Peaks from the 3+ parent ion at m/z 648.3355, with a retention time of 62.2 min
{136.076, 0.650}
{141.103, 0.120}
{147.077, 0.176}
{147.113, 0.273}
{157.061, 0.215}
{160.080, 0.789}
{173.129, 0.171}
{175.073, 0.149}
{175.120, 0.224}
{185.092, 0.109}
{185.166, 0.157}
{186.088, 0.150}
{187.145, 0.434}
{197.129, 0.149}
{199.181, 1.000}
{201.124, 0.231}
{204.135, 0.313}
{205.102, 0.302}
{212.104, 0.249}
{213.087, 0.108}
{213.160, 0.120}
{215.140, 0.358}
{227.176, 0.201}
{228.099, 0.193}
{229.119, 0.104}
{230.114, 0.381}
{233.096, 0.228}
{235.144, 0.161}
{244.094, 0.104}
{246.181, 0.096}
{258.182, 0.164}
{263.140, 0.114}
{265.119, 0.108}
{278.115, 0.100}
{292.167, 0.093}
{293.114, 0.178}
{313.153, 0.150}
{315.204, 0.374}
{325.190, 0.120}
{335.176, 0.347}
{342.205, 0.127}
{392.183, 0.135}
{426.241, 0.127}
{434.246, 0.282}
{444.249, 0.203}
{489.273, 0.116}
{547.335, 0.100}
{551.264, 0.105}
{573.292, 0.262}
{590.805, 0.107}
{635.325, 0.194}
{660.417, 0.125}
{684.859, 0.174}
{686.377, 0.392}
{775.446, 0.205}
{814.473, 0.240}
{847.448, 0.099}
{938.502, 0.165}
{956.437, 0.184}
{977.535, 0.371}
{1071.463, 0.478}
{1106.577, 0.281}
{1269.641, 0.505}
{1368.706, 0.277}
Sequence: unidentified
Neutral mass: 1941.985 Da

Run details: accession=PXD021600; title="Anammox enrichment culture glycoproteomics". Species listed for the study: Candidatus Kuenenia stuttgartensis and Candidatus Brocadia sapporoensis. Conditions of this sample: material: enrichment culture biomass. The protease used was trypsin. Peptides were fragmented with HCD and the spectra were recorded on Q Exactive.